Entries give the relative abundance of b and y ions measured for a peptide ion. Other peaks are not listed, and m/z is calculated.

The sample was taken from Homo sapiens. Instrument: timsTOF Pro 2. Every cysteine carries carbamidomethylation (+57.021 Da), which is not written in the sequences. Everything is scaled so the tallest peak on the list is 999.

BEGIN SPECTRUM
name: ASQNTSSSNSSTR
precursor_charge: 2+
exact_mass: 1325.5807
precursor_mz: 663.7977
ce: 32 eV
- 363.199=856 "y3"
- 401.178=999 "b4"
- 450.231=749 "y4"
- 502.226=392 "b5"
- 564.274=410 "y5"
- 589.258=178 "b6"
- 651.306=874 "y6"
- 738.338=178 "y7"
- 825.370=928 "y8"
- 926.417=392 "y9"
- 1040.460=642 "y10"
END SPECTRUM

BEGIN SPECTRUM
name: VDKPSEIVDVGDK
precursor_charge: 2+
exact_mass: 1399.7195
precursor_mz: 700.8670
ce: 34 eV
- 262.140=902 "y2"
- 319.161=516 "y3"
- 343.198=854 "b3"
- 418.230=999 "y4"
- 527.282=967 "b5"
- 533.257=467 "y5"
- 632.325=677 "y6"
- 656.325=161 "b6"
- 745.409=193 "y7"
- 769.409=419 "b7"
- 868.477=774 "b8"
- 874.452=354 "y8"
- 961.484=838 "y9"
- 983.504=161 "b9"
- 1058.536=628 "y10"
- 1254.621=354 "b12"
END SPECTRUM

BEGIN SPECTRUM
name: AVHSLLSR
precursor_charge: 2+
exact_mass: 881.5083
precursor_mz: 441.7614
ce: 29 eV
- 262.151=78 "y2"
- 308.172=86 "b3"
- 375.235=111 "y3"
- 395.204=111 "b4"
- 488.319=326 "y4"
- 508.288=122 "b5"
- 575.351=999 "y5"
- 712.410=198 "y6"
- 811.478=70 "y7"
END SPECTRUM

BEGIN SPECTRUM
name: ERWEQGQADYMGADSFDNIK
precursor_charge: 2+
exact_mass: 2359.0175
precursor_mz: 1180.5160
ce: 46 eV
- 374.240=652 "y3"
- 489.267=565 "y4"
- 723.367=999 "y6"
- 729.331=478 "b5"
- 786.353=825 "b6"
- 1097.493=217 "y10"
- 1263.539=217 "b10"
END SPECTRUM

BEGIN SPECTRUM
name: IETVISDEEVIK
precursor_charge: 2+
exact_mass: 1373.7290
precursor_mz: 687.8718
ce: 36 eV
- 243.134=999 "b2"
- 260.197=245 "y2"
- 344.182=829 "b3"
- 359.265=396 "y3"
- 443.250=405 "b4"
- 488.308=434 "y4"
- 556.334=358 "b5"
- 617.350=443 "y5"
- 732.377=500 "y6"
- 758.393=613 "b7"
- 819.409=914 "y7"
- 932.494=754 "y8"
- 1031.562=415 "y9"
- 1132.610=386 "y10"
- 1261.652=94 "y11"
END SPECTRUM

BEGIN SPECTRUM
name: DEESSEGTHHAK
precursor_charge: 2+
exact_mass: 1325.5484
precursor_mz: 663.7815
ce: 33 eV
- 245.077=999 "b2"
- 374.119=613 "b3"
- 461.151=749 "b4"
- 593.315=272 "y5"
- 650.337=500 "y6"
- 779.379=500 "y7"
- 866.411=863 "y8"
- 953.444=227 "y9"
- 972.354=908 "b9"
- 1082.486=704 "y10"
- 1180.450=522 "b11"
END SPECTRUM

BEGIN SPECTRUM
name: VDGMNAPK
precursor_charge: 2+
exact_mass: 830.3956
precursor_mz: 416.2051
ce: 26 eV
- 215.103=661 "b2"
- 244.166=169 "y2"
- 272.124=558 "b3"
- 315.203=675 "y3"
- 429.246=143 "y4"
- 560.286=480 "y5"
- 617.308=571 "y6"
- 732.334=999 "y7"
END SPECTRUM

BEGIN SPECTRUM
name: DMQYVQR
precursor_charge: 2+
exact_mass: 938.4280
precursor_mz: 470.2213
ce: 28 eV
- 247.075=75 "b2"
- 303.178=200 "y2"
- 375.133=68 "b3"
- 402.246=542 "y3"
- 538.197=152 "b4"
- 565.309=999 "y4"
- 693.368=870 "y5"
END SPECTRUM